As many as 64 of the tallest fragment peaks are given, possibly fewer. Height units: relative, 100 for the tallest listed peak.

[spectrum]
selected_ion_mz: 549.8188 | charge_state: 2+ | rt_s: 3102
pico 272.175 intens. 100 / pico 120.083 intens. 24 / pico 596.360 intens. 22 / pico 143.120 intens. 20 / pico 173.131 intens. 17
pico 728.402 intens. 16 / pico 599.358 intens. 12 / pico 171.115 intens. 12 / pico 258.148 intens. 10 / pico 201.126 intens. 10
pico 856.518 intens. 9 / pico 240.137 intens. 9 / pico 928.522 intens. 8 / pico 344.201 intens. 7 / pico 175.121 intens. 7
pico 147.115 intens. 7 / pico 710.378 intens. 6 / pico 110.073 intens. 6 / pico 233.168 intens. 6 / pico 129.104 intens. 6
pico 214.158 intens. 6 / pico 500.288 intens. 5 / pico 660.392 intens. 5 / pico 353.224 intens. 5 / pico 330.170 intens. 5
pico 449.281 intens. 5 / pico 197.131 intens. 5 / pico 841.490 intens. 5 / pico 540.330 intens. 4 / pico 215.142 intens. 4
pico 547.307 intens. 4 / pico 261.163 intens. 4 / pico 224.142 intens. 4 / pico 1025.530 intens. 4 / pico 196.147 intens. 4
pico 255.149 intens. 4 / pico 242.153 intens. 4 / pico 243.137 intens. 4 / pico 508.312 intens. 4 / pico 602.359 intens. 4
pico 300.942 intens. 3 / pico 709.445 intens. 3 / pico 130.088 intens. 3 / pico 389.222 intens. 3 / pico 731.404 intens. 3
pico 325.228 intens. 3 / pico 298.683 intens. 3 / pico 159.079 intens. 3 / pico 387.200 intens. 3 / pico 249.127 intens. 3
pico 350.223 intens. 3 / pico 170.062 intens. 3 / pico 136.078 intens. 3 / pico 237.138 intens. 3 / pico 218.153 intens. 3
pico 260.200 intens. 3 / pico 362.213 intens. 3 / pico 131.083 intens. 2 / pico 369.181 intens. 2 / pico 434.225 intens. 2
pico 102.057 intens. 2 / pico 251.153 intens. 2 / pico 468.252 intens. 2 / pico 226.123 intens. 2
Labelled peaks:
175.121 y1 +R
272.175 y2 +P
387.200 y3 +D
500.288 y4 +I
599.358 y5 +V
728.402 y6 +E
841.490 y7 +L
928.522 y8 +S
171.115 b2 +GL
258.148 b3 +S
255.149 y2-NH3
240.137 b3-H2O
353.224 b4-H2O
143.120 a2
173.131 int. LS-CO
201.126 int. LS
215.142 int. LE-CO
243.137 int. LE
330.170 int. SLE
102.057 imm E
Assignment: GLSLEVIDPR
Confidence: near certain
Alternatives: none
Chemical formula: C48H83N13O16; Precursor error: +13.6 ppm; Share of listed intensity explained: 55%; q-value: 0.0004; Observed mass: 1097.623 Da; Stretches of unproven order: G1-L2

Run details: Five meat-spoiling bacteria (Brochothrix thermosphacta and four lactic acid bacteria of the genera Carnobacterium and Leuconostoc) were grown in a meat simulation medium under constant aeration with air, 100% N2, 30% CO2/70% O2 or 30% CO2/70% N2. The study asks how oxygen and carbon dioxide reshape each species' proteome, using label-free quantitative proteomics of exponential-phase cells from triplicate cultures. Sample conditions: material: bacterial cells; medium: meat simulation medium; time: exponential growth phase. For digestion, trypsin was used. Fragment spectra were generated by HCD and measured on Q Exactive HF-X.